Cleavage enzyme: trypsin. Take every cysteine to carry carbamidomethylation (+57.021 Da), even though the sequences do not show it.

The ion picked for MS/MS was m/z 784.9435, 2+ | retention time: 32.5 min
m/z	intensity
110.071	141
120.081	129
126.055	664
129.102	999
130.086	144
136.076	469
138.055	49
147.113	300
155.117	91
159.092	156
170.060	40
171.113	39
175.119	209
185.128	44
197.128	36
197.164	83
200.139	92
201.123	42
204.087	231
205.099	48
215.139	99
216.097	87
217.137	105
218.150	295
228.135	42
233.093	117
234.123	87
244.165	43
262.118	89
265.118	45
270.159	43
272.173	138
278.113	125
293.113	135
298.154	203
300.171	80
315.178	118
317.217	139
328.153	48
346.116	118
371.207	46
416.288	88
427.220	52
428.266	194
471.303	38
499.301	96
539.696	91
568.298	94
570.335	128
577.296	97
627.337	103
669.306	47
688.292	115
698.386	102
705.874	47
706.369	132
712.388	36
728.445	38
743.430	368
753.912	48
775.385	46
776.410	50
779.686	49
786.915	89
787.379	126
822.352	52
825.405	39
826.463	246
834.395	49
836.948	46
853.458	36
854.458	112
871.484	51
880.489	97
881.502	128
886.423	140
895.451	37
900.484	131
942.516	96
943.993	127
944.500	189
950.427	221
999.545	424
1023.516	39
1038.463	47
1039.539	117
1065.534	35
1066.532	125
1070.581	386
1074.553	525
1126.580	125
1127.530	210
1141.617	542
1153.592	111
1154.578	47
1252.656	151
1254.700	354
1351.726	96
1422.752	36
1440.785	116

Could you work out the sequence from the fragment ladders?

The neutral mass of the precursor (m/z 784.9435, 2+) is 1567.872 Da.

Start at 19.018 (water plus a proton) and follow the y series from the C-terminus:
y1 147.113: +128.095 = K
y2 218.150: +71.037 = A
y3 317.217: +99.067 = V
y4 416.288: +99.071 = V
y? 743.430: +327.142 = residues left unassigned
y? 871.484: +128.054 = Q
y? 942.516: +71.032 = A
y? 999.545: +57.029 = G
y? 1070.581: +71.036 = A
y? 1141.617: +71.036 = A
y? 1254.700: +113.083 = L/I
y? 1440.785: +186.085 = W
What remains between the final y ion and the whole peptide (MH+)? 128.09 = K

The b-ion series, read from the N-terminus, with a start of 1.007 (one proton):
b2 315.178: +314.171 = possibly K + W
b3 428.266: +113.088 = L/I
b4 499.301: +71.035 = A
b5 570.335: +71.034 = A
b? 698.386: +128.051 = possibly Q, or A + G
b? 826.463: +128.077 = Q
b? 1153.592: +327.129 = residues left unassigned
b? 1252.656: +99.064 = V
b? 1351.726: +99.070 = V
b? 1422.752: +71.026 = A
What is left from the last b ion to MH+ less water: 128.12 = K

Reading, N- to C-terminus: KWLAAGAQ<327.129>VVAK (unresolved stretches are given as masses). I and L are not distinguished.

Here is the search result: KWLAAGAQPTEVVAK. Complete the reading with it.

327.129 = PTE (calculated 327.143)
The whole peptide comes to 1567.872 Da, against 1567.872 measured.

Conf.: 99%
Assigned peaks: 129.10 (y1-H2O+) | 130.09 (y1-NH3+) | 147.11 (y1+) | 159.09 (W immonium) | 200.14 (y2-H2O+) | 201.12 (y2-NH3+) | 218.15 (y2+) | 298.15 (b2-NH3+) | 315.18 (b2+) | 317.22 (y3+) | 371.21 (WLA internal) | 416.29 (y4+) | 427.22 (PTEV internal) | 428.27 (b3+) | 471.30 (a4+) | 499.30 (b4+) | 568.30 (b11-H2O++) | 570.34 (b5+) | 577.30 (b11++) | 698.39 (b7+) | 712.39 (y14-NH3++) | 743.43 (y7+) | 826.46 (b8+) | 854.46 (y8-NH3+) | 871.48 (y8+) | 942.52 (y9+) | 999.55 (y10+) | 1070.58 (y11+) | 1141.62 (y12+) | 1153.59 (b11+) | 1252.66 (b12+) | 1254.70 (y13+) | 1351.73 (b13+) | 1422.75 (b14+) | 1440.79 (y14+)